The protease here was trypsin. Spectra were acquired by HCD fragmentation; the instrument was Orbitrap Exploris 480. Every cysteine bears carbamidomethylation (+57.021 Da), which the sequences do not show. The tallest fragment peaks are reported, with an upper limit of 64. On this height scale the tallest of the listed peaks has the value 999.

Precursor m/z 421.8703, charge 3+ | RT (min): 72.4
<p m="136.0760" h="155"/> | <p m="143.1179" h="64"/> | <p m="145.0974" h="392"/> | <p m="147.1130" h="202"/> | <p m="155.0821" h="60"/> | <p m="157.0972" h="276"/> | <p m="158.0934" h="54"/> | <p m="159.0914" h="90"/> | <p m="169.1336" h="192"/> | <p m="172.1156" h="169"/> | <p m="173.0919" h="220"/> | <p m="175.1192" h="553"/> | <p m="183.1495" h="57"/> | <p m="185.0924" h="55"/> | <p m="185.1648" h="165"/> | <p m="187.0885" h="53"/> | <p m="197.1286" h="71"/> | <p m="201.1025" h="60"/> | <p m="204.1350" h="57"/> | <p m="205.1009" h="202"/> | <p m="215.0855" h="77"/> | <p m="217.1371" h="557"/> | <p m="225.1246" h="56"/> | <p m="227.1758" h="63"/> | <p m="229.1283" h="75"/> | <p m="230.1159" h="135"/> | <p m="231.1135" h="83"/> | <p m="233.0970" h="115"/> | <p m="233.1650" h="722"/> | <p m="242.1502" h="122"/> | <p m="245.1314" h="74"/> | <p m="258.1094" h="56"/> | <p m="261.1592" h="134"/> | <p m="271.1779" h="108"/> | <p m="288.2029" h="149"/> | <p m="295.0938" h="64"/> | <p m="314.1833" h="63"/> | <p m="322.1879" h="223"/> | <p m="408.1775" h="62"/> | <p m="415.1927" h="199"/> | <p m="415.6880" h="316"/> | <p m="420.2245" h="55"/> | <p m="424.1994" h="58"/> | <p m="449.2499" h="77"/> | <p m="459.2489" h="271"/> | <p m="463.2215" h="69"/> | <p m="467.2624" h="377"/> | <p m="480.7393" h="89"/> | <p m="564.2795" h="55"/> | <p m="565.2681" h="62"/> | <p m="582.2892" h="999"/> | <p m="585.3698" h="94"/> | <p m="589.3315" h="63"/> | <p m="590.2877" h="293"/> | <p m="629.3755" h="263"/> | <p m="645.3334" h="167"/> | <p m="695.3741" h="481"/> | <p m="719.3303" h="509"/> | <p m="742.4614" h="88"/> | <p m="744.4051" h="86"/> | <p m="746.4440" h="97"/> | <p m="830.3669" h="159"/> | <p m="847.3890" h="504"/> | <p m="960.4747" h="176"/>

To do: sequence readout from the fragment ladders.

The precursor ion (m/z 421.8703, charge 3+) has a neutral mass of 1262.589 Da.

y series from the C-terminal end, starting value H2O + H+ (19.018):
y1 175.1192: +156.1014 = R
y2 322.1879: +147.0687 = F
y3 459.2489: +137.0610 = H
y4 590.2877: +131.0388 = M
y5 719.3303: +129.0426 = E
y6 847.3890: +128.0587 = Q
y7 960.4747: +113.0857 = L/I
Last y -> MH+ (whole peptide): 303.12 = tentatively M(+15.99) + R, order unknown

Partial sequence: [303.12 Da]LQEMHFR. Any L could be I.

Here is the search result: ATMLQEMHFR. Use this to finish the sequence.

Gap 303.12 -> ATM (303.125)
The peptide's calculated mass is 1262.590 Da.

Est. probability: 99%
Annotation:
145.0974  a2
155.0821  b2-H2O
158.0934  y1-NH3
173.0919  b2
175.1192  y1
322.1879  y2
415.1927  y6-H2O^2
415.6880  y6-NH3^2
424.1994  y6^2
459.2489  y3
480.7393  y7^2
590.2877  y4
719.3303  y5
830.3669  y6-NH3
847.3890  y6
960.4747  y7